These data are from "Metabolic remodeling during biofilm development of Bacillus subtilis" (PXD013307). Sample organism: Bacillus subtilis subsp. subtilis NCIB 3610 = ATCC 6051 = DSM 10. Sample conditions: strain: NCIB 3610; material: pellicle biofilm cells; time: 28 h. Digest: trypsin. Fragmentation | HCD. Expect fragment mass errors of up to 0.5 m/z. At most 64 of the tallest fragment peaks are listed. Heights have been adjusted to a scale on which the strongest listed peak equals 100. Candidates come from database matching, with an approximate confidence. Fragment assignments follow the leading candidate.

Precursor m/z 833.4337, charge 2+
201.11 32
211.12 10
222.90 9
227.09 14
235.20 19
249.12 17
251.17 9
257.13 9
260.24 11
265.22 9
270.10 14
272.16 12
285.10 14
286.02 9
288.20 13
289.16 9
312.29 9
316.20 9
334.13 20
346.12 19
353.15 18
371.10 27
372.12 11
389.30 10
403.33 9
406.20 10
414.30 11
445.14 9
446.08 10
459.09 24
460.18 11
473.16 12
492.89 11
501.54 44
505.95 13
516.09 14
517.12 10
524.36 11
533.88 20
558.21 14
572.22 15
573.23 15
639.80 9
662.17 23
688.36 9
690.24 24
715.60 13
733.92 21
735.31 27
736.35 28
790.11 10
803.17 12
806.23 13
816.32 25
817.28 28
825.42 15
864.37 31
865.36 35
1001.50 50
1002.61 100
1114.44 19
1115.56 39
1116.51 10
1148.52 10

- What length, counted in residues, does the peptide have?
  Number of residues: 14.

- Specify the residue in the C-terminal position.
  That is arginine (R).

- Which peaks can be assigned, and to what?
  459.09 y4, 572.22 y5 +L, 735.31 y6 +Y, 864.37 y7 +E, 1001.50 y8 +H, 501.54 y8^2, 1114.44 y9 +I, 790.11 y13^2, 201.11 b2 +SL, 288.20 b3 +S, 389.30 b4 +T, 270.10 b3-18, 371.10 b4-18

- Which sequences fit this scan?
  SLSTYIHEYLGLNR - very strong, 99%

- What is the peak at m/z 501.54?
  The ion observed at m/z 501.54 is y8^2. It represents the last 8 residues (HEYLGLNR), charge 2+.

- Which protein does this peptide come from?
  Polyketide biosynthesis 3-hydroxy-3-methylglutaryl-ACP synthase PksG (pksG, P40830), residues 90 to 103.

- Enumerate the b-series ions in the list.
  b2, b3 and b4.